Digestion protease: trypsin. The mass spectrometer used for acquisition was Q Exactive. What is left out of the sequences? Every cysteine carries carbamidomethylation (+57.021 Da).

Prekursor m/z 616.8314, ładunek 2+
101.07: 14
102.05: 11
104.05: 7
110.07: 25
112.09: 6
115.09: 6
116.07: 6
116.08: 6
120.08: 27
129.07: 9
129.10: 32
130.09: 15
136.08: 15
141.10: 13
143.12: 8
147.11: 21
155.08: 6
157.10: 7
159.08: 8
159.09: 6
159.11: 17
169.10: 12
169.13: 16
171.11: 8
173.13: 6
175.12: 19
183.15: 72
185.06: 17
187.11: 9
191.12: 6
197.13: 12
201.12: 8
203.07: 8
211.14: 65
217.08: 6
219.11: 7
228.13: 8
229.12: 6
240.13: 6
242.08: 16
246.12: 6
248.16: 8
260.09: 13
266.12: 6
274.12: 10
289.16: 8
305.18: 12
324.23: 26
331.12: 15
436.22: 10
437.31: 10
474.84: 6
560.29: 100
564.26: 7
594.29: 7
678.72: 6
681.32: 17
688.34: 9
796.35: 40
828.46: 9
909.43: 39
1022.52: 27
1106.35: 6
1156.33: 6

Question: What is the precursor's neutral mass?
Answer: By the relation M = (m/z − 1.00728) × 2, M is 1231.648 Da.

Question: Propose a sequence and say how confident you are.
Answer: LPLLDSGTMGTK (0.99)

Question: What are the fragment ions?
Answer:
| m/z | ion |
|---|---|
| 147.11 | y1 |
| 248.16 | y2 |
| 305.18 | y3 |
| 436.22 | y4 |
| 594.29 | y6 |
| 681.32 | y7 |
| 796.35 | y8 |
| 909.43 | y9 |
| 1022.52 | y10 |
| 560.29 | y11++ |
| 211.14 | b2 |
| 324.23 | b3 |
| 437.31 | b4 |
| 129.10 | y1-H2O |
| 130.09 | y1-NH3 |
| 183.15 | a2 |
| 159.08 | GT internal |
| 185.06 | DS-H2O internal |
| 201.12 | LD-CO internal |
| 203.07 | DS internal |
| 229.12 | LD internal |
| 242.08 | DSG-H2O internal |
| 260.09 | DSG internal |
| 104.05 | M immonium |

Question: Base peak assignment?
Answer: You are looking at y11++ at m/z 560.29, which corresponds to the last 11 residues (PLLDSGTMGTK), charge 2+.